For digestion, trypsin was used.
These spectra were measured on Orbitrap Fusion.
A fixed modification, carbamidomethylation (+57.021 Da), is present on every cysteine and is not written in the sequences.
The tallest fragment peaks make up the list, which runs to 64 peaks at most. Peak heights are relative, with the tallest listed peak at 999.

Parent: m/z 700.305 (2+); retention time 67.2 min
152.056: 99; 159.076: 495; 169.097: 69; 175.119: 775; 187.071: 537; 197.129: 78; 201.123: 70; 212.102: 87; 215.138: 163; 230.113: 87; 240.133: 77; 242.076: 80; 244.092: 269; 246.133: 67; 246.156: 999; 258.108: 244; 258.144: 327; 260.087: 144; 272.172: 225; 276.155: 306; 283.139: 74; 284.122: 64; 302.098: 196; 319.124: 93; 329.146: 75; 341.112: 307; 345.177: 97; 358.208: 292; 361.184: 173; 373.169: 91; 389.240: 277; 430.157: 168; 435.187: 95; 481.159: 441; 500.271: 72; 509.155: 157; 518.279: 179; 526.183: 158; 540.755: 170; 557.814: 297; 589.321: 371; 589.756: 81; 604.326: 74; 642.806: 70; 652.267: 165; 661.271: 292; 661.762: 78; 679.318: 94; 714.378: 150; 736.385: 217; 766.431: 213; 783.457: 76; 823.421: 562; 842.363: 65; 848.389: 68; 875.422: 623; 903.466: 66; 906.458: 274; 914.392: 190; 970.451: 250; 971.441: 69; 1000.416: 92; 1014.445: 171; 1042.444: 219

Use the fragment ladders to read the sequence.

Precursor m/z 700.305 at 2+ works out to 1398.595 Da neutral mass.

y series | from C-terminus | start H2O + H+ (19.018):
y2 276.155: +257.137 = a gap consistent with E + K, or R + T
y3 389.240: +113.085 = L/I
y4 518.279: +129.039 = E
y5 589.321: +71.042 = A
y6 736.385: +147.064 = F
y7 823.421: +87.036 = S
y8 970.451: +147.030 = M(+15.99)
Between the last y ion and the whole peptide (MH+): 429.15 = a gap (residues unknown)

b ions in order from the N-terminus, measured from a proton (1.007):
b 187.071: +186.064 = a gap consistent with W, or A + D, or E + G
b 302.098: +115.027 = D
b 430.157: +128.059 = Q

From these steps alone: [186.064 Da]DQM(ox)SFAEL[257.137 Da]. L stands for leucine or isoleucine, which have the same mass.

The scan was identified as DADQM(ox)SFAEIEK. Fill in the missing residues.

186.064 Da is DA, whose residues add up to 186.064.
257.137 Da is EK, whose residues add up to 257.138.
Calculated mass 1398.597 Da; observed 1398.595 Da.

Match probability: 0.99
Fragment assignments: 823.421 y7 | 187.071 b2 | 159.076 a2 | 589.321 y5 | 258.144 y2-H2O | 276.155 y2 | 389.240 y3 | 906.458 y8-CH4SO | 970.451 y8 | 736.385 y6 | 302.098 b3 | 518.279 y4 | 540.755 y9-H2O++ | 430.157 b4 | 435.187 internal SFAE | 500.271 y4-H2O